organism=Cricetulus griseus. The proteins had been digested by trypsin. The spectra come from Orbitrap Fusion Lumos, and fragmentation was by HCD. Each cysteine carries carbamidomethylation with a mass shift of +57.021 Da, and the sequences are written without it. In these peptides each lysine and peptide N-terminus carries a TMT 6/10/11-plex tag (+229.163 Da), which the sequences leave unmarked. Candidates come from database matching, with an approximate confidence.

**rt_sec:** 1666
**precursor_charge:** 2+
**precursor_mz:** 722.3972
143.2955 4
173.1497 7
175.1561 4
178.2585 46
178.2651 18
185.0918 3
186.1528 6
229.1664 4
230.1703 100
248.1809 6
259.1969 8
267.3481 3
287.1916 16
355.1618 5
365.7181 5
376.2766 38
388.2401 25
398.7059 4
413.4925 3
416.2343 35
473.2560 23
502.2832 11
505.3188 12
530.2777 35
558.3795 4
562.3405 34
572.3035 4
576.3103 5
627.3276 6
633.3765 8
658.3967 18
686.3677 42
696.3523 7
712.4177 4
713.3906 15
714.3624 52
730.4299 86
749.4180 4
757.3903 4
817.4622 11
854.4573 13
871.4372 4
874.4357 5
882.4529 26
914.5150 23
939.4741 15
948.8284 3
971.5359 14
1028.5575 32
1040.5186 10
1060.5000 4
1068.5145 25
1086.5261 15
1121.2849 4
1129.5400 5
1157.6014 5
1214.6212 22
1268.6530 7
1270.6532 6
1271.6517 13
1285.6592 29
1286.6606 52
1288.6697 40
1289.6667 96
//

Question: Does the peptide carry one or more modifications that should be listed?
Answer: Modifications to report: none.

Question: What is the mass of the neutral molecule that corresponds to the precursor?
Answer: 1442.780 Da, obtained as 2 × (m/z − 1.00728).

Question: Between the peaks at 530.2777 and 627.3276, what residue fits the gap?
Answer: Measured gap 97.0499 versus residue mass 97.0528: a match to proline (P).

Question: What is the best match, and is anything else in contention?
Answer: GEGGPSPAGEK
Certainty: 0.99

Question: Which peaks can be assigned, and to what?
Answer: 185.0918 -> internal PS, 230.1703 -> whole tag, 259.1969 -> a1+, 287.1916 -> b1+, 355.1618 -> internal PAGE, 365.7181 -> y5++, 376.2766 -> y1+, 388.2401 -> a2+, 416.2343 -> b2+, 473.2560 -> b3+, 502.2832 -> a4+, 505.3188 -> y2+, 530.2777 -> b4+, 562.3405 -> y3+, 627.3276 -> b5+, 633.3765 -> y4+, 686.3677 -> a6+, 696.3523 -> b6-H2O+, 712.4177 -> y5-H2O+, 713.3906 -> parent-H2O++, 714.3624 -> b6+, 730.4299 -> y5+, 817.4622 -> y6+, 854.4573 -> a8+, 882.4529 -> b8+, 914.5150 -> y7+, 939.4741 -> b9+, 971.5359 -> y8+, 1028.5575 -> y9+, 1040.5186 -> a10+, 1068.5145 -> b10+, 1157.6014 -> y10+

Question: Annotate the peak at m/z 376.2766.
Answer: The signal at m/z 376.2766 corresponds to y1+, namely the last residue (K), charge 1+.

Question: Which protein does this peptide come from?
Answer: ITPR interacting domain containing 2 (Itprid2, A0A8C2LJF0), residues 313 to 323 (not unique: other genes encoding it, 1).